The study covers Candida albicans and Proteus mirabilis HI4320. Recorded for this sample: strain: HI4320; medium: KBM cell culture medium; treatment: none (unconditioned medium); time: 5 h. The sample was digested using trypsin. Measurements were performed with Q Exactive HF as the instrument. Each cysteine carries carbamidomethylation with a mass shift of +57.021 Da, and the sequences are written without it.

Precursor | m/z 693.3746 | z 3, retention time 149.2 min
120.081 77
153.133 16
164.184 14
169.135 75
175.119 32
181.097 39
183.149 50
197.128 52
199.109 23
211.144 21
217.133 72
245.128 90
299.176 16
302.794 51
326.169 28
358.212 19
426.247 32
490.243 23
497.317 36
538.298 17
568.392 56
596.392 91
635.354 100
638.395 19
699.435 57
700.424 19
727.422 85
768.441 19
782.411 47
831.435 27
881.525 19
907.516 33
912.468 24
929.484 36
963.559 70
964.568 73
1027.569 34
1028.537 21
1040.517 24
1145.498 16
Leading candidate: RGVLAVMPTIEEFPYTVR (very likely, 90%)
PTMs: none
Calculated mass: 2077.1030 Da
Precursor mass error: -0.5 ppm
Bond coverage: 8 of 17
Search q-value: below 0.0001
Protein's organism: Proteus mirabilis
Labelled peaks: [(175.119, "y1"), (538.298, "y4"), (635.354, "y5"), (782.411, "y6"), (1040.517, "y8"), (497.317, "b5"), (596.392, "b6"), (727.422, "b7"), (358.212, "y3-NH3"), (907.516, "b9-H2O"), (568.392, "a6"), (699.435, "a7"), (120.081, "imm F")]